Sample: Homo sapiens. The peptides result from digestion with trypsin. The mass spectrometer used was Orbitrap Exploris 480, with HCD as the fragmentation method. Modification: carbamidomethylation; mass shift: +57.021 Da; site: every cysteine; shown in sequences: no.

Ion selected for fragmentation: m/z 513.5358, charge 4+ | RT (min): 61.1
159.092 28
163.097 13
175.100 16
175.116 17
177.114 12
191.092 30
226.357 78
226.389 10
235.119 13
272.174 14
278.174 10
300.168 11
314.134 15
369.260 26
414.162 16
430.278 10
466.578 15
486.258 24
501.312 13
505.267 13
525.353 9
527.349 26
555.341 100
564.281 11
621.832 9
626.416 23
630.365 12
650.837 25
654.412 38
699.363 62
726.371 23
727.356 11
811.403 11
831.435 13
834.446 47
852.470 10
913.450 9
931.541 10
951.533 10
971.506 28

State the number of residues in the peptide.
The peptide has 18 residues.

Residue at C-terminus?
Arginine, i.e. R.

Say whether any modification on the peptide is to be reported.
No.

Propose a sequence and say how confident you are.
{"RLVWVPSELHGFEAAALR": "99%"}

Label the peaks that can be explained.
159.092,imm W
278.174,b4++
314.134,int PSE
369.260,b3
430.278,y4
466.578,y13+++
486.258,y9++
501.312,y5
527.349,a4
555.341,b4
564.281,int PSELH
626.416,a5
650.837,y12++
654.412,b5
699.363,y13++
834.446,y8
971.506,y9

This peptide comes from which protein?
Myosin-14 (MYH14, Q7Z406), residues 54 to 71.

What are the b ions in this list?
b3, b4 and b5.

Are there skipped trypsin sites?
Yes, 1: after R1.

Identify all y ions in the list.
y4, y5, y8, y9, y12 and y13.